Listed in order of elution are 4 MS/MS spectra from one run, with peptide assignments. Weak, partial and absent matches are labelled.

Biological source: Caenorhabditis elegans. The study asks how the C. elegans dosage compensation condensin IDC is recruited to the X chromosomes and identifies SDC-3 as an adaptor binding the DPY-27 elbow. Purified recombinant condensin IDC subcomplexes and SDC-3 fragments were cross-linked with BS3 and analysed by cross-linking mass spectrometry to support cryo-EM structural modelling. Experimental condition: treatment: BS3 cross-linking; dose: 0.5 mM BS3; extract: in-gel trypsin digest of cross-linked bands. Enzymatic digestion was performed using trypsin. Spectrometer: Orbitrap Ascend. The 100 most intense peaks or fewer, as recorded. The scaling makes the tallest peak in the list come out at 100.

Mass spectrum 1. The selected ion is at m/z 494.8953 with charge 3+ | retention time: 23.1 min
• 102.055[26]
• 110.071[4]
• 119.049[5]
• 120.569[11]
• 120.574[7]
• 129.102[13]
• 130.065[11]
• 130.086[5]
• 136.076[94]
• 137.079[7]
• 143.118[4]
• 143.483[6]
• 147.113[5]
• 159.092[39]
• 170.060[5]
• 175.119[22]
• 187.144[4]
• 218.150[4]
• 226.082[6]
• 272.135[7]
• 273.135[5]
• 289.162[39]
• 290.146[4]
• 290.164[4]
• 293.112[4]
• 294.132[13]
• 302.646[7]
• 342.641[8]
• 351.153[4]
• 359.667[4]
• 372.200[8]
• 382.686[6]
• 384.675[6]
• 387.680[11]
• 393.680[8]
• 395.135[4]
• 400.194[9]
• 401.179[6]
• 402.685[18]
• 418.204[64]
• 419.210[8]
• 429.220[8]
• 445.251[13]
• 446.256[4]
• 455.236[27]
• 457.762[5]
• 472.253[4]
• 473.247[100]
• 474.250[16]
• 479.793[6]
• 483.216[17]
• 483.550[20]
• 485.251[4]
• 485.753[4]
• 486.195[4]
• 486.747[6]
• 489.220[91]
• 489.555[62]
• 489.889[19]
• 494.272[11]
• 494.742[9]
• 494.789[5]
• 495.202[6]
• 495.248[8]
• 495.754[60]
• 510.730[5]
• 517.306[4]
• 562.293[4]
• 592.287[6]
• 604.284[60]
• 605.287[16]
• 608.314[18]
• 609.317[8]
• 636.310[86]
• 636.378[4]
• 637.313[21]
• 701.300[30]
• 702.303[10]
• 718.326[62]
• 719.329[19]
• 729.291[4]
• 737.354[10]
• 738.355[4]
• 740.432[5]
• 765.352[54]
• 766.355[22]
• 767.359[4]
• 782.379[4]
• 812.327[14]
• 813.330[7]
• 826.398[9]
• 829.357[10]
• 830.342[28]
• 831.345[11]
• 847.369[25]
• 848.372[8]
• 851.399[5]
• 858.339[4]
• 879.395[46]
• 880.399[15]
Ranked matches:
1. [+57.0215]-RASTYENWENR | leaning, 70%
2. none of these | doubtful, 30%
Matched peaks:
ion	m/z
y1	175.119
y2	289.162
y3	418.204
y4	604.284
y4 2+	302.646
y5	718.326
y5 2+	359.667
y6	847.369
b3	372.200
b4	473.247
b5	636.310
b6	765.352
b7	879.395
y2-NH3	272.135
y3-H2O	400.194
y3-NH3	401.179
y4-NH3 2+	294.132
y5-NH3	701.300
y5-NH3 2+	351.153
y6-H2O	829.357
y6-NH3	830.342
b4-H2O	455.236
a4	445.251
a5	608.314
a6	737.354
a7	851.399
p-NH3 3+	489.220
int(YE)	293.112
imm. E	102.055
imm. Y	136.076
imm. W	159.092
imm. Y M+1	137.079
y2 M+1	290.164
y3 M+1	419.210
a4 M+1	446.256
b4 M+1	474.250
p-NH3 3+ M+1	489.555
p-NH3 3+ M+2	489.889
y4 M+1	605.287
a5 M+1	609.317
b5 M+1	637.313
y5-NH3 M+1	702.303
y5 M+1	719.329
a6 M+1	738.355
b6 M+1	766.355
b6 M+2	767.359
y6-NH3 M+1	831.345
y6 M+1	848.372
b7 M+1	880.399

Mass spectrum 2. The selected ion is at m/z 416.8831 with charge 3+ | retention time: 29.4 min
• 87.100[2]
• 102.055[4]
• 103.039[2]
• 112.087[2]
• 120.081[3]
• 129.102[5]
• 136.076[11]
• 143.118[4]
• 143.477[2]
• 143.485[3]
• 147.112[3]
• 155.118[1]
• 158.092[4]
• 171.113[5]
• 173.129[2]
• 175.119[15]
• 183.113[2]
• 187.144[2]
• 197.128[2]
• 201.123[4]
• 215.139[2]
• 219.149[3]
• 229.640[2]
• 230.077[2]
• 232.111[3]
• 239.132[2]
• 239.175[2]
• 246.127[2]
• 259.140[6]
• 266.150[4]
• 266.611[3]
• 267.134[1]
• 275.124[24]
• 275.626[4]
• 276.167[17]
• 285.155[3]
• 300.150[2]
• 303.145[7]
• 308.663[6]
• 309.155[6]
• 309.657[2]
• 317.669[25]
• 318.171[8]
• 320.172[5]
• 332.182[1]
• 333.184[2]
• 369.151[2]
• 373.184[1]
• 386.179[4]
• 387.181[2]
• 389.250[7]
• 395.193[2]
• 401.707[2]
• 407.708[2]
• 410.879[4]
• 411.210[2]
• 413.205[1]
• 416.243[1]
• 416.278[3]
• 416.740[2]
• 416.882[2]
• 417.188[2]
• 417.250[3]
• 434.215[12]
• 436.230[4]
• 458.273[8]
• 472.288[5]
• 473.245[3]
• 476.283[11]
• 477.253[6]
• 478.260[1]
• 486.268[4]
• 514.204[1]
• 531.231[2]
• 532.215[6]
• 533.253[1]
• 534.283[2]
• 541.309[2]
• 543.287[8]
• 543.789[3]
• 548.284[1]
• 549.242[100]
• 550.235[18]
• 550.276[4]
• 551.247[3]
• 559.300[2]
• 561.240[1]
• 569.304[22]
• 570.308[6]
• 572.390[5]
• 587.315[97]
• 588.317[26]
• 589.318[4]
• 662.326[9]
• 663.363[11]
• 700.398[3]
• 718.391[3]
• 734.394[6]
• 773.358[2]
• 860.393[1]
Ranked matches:
1. YRNDLE[-18.0106]SLTR | leaning, 75%
2. YRNDLES[-18.0106]LTR | doubtful, 15%
The doubt is over which residue is modified.
Matched peaks (best match):
ion	m/z
y1	175.119
y2	276.167
y3	389.250
y4	476.283
y5	587.315
y6	700.398
y9 2+	543.287
b2	320.172
b3	434.215
b4	549.242
b4 2+	275.124
b5	662.326
b6	773.358
b7	860.393
y1-NH3	158.092
y2-NH3	259.140
y4-H2O	458.273
y4-H2O 2+	229.640
y5-H2O	569.304
y5-H2O 2+	285.155
y9-H2O 2+	534.283
b2-NH3	303.145
b4-H2O	531.231
b4-NH3	532.215
b4-NH3 2+	266.611
p-H2O 3+	410.879
p 3+	416.882
int(SL-CO)	173.129
int(SL-H2O)	183.113
int(LT-CO)	187.144
int(LT-H2O)	197.128
int(SL)	201.123
int(LT)	215.139
int(ND)	230.077
int(RND)	386.179
int(E[-18.0106]SLT)	413.205
imm. R-NH3	112.087
imm. Y	136.076
b4 2+ M+1	275.626
int(RND) M+1	387.181
p-H2O 3+ M+1	411.210
y9 2+ M+1	543.789
y5-H2O M+1	570.308
y5 M+1	588.317
y5 M+2	589.318

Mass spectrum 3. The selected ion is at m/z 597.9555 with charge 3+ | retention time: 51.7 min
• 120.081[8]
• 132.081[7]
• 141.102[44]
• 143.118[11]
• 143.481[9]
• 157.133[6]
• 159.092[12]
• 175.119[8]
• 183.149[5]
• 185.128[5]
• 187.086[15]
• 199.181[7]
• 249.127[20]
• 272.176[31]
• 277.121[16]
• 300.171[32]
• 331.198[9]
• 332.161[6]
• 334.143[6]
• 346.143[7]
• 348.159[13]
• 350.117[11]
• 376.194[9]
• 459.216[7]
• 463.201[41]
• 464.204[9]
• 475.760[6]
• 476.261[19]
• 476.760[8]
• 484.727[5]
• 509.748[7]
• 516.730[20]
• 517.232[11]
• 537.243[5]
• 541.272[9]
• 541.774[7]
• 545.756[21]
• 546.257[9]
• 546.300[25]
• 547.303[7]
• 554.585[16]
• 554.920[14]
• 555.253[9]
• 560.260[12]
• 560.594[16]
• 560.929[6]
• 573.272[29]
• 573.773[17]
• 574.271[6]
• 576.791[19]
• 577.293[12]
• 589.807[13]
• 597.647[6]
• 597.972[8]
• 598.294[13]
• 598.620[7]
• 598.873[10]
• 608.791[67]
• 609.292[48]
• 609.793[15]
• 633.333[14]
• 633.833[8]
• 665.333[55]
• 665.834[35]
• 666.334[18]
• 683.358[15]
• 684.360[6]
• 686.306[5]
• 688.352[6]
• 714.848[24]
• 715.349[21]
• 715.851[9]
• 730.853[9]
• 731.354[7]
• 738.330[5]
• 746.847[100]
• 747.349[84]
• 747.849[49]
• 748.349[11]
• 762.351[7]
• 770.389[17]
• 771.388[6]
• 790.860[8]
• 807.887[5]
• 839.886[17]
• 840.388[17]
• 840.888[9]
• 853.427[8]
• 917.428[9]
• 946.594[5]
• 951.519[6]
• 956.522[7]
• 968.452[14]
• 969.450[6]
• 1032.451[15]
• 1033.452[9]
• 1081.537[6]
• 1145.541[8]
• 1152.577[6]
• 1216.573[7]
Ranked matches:
1. LWM[+31.9898]IALDM[+15.9949]SHGINSR | leaning, 80%
2. LW[+31.9898]MIALDM[+15.9949]SHGINSR | doubtful, 10%
The doubt is over which residue is modified.
Matched peaks (best match):
ion	m/z
y1	175.119
y3	376.194
y5	546.300
y6	683.358
y7	770.389
y8	917.428
y8 2+	459.216
y9	1032.451
y9 2+	516.730
y10	1145.541
y10 2+	573.272
y11	1216.573
y11 2+	608.791
y12 2+	665.333
y13 2+	746.847
y14 2+	839.886
y14 3+	560.260
b2	300.171
b3	463.201
y8-CH4SO	853.427
y9-CH4SO	968.452
y10-CH4SO	1081.537
y10-CH4SO 2+	541.272
y11-CH4SO	1152.577
y11-CH4SO 2+	576.791
y12-CH4SO 2+	633.333
y13-CH4SO 2+	714.848
y13-NH3 2+	738.330
y14-CH4SO 2+	807.887
a2	272.176
int(IA-CO)	157.133
int(IA)	185.128
int(M[+31.9898]I-CO)	249.127
int(M[+31.9898]I)	277.121
int(M[+31.9898]IA)	348.159
int(WM[+31.9898])	350.117
imm. W	159.092
b3 M+1	464.204
y9 2+ M+1	517.232
y10-CH4SO 2+ M+1	541.774
y5 M+1	547.303
y14 3+ M+1	560.594
y14 3+ M+2	560.929
y10 2+ M+1	573.773
y10 2+ M+2	574.271
y11-CH4SO 2+ M+1	577.293
y11 2+ M+1	609.292
y11 2+ M+2	609.793
y12-CH4SO 2+ M+1	633.833
y12 2+ M+1	665.834
y12 2+ M+2	666.334
y6 M+1	684.360
y13-CH4SO 2+ M+1	715.349
y13-CH4SO 2+ M+2	715.851
y13 2+ M+1	747.349
y13 2+ M+2	747.849
y13 2+ M+3	748.349
y7 M+1	771.388
y14 2+ M+1	840.388
y14 2+ M+2	840.888
y9-CH4SO M+1	969.450
y9 M+1	1033.452

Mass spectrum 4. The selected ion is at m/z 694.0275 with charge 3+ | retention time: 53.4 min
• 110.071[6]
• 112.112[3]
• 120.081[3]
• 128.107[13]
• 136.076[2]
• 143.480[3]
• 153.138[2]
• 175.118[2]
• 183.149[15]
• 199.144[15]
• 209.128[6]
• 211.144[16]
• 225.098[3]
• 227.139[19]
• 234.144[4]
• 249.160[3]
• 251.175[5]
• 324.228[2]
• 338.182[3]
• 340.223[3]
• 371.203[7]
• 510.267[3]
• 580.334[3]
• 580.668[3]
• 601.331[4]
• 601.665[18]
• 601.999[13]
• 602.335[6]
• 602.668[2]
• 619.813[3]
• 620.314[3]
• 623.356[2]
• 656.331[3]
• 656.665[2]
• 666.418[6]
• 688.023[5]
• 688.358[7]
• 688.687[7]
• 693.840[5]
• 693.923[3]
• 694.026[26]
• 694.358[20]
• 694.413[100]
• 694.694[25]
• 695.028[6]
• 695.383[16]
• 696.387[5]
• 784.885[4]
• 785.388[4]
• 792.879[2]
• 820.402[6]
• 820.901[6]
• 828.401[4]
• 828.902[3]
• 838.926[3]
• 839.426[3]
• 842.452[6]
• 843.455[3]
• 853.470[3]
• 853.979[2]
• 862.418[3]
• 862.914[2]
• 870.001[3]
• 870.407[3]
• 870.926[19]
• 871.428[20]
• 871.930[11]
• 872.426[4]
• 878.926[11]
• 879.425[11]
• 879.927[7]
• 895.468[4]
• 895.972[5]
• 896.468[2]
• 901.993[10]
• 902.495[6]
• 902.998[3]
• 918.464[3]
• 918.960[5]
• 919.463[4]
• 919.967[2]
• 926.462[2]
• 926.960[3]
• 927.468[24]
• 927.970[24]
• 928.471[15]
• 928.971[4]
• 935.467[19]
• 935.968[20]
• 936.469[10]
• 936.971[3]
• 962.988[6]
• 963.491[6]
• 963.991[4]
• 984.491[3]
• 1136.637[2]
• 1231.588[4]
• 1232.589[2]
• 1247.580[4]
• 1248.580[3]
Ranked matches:
1. [+42.0106]-LALTASHINQM[+15.9949]FPNIHSK | tentative, 55%
2. none of these | tentative, 45%
Matched peaks:
ion	m/z
y2	234.144
y3	371.203
y7	842.452
y10	1231.588
y13 2+	784.885
y14 2+	820.402
y15 2+	870.926
y16 2+	927.468
y17 2+	962.988
b2	227.139
b3	340.223
b11 2+	619.813
y15-CH4SO 2+	838.926
y15-NH3 2+	862.418
y16-CH4SO 2+	895.468
y16-H2O 2+	918.464
y16-NH3 2+	918.960
b2-H2O	209.128
a1	128.107
a2	199.144
p-H2O 3+	688.023
p 3+	694.026
int(SH)	225.098
int(SHI)	338.182
imm. H	110.071
imm. F	120.081
b11 2+ M+1	620.314
p-H2O 3+ M+1	688.358
p-H2O 3+ M+2	688.687
p 3+ M+1	694.358
p 3+ M+2	694.694
p 3+ M+3	695.028
y13 2+ M+1	785.388
y14 2+ M+1	820.901
y15-CH4SO 2+ M+1	839.426
y7 M+1	843.455
y15-NH3 2+ M+1	862.914
y15 2+ M+1	871.428
y15 2+ M+2	871.930
y15 2+ M+3	872.426
y16-CH4SO 2+ M+1	895.972
y16-CH4SO 2+ M+2	896.468
y16-NH3 2+ M+1	919.463
y16-NH3 2+ M+2	919.967
y16 2+ M+1	927.970
y16 2+ M+2	928.471
y16 2+ M+3	928.971
y17 2+ M+1	963.491
y17 2+ M+2	963.991
y10 M+1	1232.589